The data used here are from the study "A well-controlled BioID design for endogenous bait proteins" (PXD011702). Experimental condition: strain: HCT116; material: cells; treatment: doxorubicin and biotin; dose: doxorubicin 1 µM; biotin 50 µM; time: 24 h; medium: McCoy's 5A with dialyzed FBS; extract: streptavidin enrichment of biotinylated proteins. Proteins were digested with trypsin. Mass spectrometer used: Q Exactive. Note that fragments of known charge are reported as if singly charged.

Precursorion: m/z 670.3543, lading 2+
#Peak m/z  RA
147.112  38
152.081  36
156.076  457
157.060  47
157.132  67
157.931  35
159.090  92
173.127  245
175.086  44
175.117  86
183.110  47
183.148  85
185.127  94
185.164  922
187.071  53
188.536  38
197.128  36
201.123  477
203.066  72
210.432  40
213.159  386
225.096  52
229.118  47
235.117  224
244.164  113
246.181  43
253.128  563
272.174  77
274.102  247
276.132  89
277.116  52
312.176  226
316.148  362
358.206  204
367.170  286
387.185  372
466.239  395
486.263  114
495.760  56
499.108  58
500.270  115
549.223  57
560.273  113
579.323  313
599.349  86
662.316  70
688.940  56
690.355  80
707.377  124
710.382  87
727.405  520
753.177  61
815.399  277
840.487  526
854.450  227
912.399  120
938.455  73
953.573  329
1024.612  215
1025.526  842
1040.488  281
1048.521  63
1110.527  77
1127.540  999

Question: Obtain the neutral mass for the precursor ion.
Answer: 1338.694 Da; that is (m/z − 1.00728) times 2.

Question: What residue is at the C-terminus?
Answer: Histidine (H).

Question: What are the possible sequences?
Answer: {"VLSGEFQIVNPH": 0.99}

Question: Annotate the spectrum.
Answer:
- y_1, 156.08
- a_2, 185.16
- b_2, 213.16
- y_2-H2O, 235.12
- y_2, 253.13
- int SGE, 274.10
- y_3, 367.17
- int LSGE, 387.19
- y_4, 466.24
- y_5, 579.32
- y_6-NH3, 690.36
- y_6, 707.38
- y_7, 854.45
- y_10, 1127.54

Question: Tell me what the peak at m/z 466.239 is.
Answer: m/z 466.239 = y_4; the last 4 residues (VNPH), charge 1+.

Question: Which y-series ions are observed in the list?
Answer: y1, y2, y3, y4, y5, y6, y7 and y10.